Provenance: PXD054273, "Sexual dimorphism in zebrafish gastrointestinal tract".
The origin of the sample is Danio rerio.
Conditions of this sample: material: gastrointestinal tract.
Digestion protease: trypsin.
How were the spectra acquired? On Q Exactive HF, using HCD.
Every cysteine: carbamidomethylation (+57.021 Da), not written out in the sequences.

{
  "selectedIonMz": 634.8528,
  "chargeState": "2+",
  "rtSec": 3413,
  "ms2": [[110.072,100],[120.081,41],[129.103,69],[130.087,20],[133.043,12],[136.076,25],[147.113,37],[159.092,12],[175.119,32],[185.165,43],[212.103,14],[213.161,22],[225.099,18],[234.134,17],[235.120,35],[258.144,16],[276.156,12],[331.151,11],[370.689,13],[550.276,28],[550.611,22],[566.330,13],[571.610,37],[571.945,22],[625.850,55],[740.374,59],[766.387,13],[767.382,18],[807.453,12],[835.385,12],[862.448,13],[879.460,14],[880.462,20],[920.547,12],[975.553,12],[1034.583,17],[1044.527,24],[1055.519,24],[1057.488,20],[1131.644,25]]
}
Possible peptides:
1) HPNLSFALLEK: firm, 99%
PTMs: none
Molecular formula: C59H93N15O16
Theoretical neutral mass: 1267.6925 Da
Precursor mass error: -1.1 ppm
Share of listed intensity explained: 54%
Bonds covered: 8 of 10
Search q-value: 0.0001
From protein: L-2-hydroxyglutarate dehydrogenase, mitochondrial (l2hgdh, B8A6D3)
Location: 60-70
Organism: Danio rerio
Labelled peaks: y(1) (147.113), y(2) (276.156), y(7) (807.453), y(8) (920.547), y(9) (1034.583), y(10) (1131.644), y(10)²⁺ (566.330), b(2) (235.120), b(7) (767.382), b(8) (880.462), y(1)-H2O (129.103), y(1)-NH3 (130.087), y(2)-H2O (258.144), b(3)-H2O (331.151), b(8)-H2O (862.448), b(9)-H2O (975.553), precursor-H2O²⁺ (625.850), int PN (212.103), imm(H) (110.072), imm(F) (120.081)